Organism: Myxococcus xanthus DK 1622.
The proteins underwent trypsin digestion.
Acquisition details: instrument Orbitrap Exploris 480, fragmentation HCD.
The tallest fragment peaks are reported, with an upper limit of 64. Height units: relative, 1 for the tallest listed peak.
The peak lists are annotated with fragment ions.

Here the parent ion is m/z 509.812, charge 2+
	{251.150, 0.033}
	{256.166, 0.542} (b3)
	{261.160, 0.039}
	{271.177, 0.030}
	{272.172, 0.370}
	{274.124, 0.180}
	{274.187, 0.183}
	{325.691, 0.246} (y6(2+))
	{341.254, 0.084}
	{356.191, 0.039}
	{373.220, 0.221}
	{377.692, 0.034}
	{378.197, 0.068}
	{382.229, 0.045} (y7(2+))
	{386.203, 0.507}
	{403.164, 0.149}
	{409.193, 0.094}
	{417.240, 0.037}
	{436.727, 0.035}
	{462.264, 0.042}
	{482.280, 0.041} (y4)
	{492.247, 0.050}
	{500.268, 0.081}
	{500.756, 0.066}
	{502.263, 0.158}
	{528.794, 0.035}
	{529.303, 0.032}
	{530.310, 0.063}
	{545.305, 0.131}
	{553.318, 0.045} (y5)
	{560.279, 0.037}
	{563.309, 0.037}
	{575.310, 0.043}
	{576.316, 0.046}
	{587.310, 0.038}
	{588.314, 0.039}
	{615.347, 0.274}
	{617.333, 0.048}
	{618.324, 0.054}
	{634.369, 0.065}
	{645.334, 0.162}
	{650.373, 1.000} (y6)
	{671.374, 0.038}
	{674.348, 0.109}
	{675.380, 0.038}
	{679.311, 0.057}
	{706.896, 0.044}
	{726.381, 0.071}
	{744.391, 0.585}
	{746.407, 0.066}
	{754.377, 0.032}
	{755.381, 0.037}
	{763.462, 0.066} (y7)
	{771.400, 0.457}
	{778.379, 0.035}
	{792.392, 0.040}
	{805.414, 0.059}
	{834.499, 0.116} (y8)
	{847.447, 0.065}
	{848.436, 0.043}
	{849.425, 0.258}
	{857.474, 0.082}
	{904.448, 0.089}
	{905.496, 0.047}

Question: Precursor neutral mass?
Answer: A neutral mass of 1017.609 Da follows from (m/z − 1.00728) × 2.

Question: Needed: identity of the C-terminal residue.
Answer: Arginine, i.e. R.

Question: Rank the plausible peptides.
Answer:
* LAALPAGIHR (99%)

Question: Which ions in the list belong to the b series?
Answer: b3.